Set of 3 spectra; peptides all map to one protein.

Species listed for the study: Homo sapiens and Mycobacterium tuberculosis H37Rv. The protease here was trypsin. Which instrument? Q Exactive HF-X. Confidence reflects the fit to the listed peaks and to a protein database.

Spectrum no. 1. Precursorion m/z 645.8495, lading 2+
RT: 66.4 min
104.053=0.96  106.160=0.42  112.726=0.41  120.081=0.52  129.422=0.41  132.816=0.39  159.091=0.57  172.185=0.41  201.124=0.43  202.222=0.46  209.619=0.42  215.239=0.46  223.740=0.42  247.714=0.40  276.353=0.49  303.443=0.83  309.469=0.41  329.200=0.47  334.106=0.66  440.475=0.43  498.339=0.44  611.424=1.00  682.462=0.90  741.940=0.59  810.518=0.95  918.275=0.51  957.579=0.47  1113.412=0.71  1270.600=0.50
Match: DSMFQAILPLR
Match probability: 99%
Alternatives: n/a
Peak annotations: imm. M (104.05), imm. F (120.08), b(3) (334.11), y(4) (498.34), y(5) (611.42), y(6) (682.46), y(7) (810.52), y(8) (957.58)

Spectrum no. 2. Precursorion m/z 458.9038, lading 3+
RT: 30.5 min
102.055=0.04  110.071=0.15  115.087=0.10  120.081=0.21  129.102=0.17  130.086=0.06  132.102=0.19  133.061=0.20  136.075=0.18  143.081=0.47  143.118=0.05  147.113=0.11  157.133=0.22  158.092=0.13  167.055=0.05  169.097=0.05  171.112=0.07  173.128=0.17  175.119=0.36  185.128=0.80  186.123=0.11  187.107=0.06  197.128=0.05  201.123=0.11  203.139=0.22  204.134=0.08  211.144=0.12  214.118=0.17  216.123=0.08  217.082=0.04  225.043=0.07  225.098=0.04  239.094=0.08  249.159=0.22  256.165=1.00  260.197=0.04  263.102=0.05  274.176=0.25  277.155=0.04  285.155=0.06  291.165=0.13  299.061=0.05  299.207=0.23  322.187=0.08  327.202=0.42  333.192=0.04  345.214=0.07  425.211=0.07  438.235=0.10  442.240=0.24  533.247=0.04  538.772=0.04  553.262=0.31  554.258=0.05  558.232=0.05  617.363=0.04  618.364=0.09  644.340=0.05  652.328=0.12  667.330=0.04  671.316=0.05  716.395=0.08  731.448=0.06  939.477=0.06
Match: NAIHSSIVDFSGK
Match probability: 99%
Alternatives: n/a
Peak annotations: imm. H (110.07), imm. F (120.08), y(1)-18 (129.10), y(1)-17 (130.09), y(1) (147.11), a(2) (158.09), y(2)-18 (186.12), y(2)-17 (187.11), y(2) (204.13), y(3) (291.17), y(4) (438.24), y(10)^2+ (538.77), y(5) (553.26), y(6) (652.33), y(9) (939.48)

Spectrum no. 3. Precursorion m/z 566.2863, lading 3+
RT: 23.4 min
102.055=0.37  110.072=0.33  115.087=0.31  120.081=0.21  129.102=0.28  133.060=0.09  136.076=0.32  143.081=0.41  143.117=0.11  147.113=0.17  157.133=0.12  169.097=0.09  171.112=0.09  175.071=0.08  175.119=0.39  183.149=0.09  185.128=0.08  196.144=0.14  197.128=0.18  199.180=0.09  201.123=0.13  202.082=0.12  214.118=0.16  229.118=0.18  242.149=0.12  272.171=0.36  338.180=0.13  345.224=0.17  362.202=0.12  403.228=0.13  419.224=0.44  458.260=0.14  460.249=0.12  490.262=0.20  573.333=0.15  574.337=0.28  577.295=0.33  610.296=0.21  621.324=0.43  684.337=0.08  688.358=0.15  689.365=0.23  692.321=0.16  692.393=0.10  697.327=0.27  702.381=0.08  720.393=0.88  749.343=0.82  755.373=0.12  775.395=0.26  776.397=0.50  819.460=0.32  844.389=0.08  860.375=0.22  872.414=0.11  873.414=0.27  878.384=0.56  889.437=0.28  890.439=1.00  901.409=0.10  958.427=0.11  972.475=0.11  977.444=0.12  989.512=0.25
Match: KSELYVVEGDSAGGSAK
Match probability: 99%
Alternatives: n/a
Peak annotations: imm. E (102.06), y(1)-18 (129.10), imm. Y (136.08), y(1) (147.11), y(2)-17 (201.12), GGS internal (202.08), y(4) (362.20), y(5) (419.22), b(4) (458.26), y(6) (490.26), y(7) (577.30), b(5) (621.32), y(8) (692.32), a(6) (692.39), b(6)-18 (702.38), b(6) (720.39), y(9) (749.34), b(7) (819.46), y(10)-18 (860.38), y(10) (878.38), y(11) (977.44)
Probable co-eluting peptide: AAVNSDIDAVR/2 at m/z 565.79, with b(2) (143.08), y(1) (175.12), b(3) (242.15), y(3) (345.22), y(4) (460.25), y(5) (573.33), y(6) (688.36), y(7) (775.40), y(8) (889.44)

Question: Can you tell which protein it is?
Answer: DNA gyrase subunit B (gyrB, P9WG45, Mycobacterium tuberculosis).

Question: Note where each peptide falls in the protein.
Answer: NAIHSSIVDFSGK (269-281), KSELYVVEGDSAGGSAK (452-468), DSMFQAILPLR (472-482).

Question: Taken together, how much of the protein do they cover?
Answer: Residues covered: 41; residues in the protein: 675; coverage: 6%.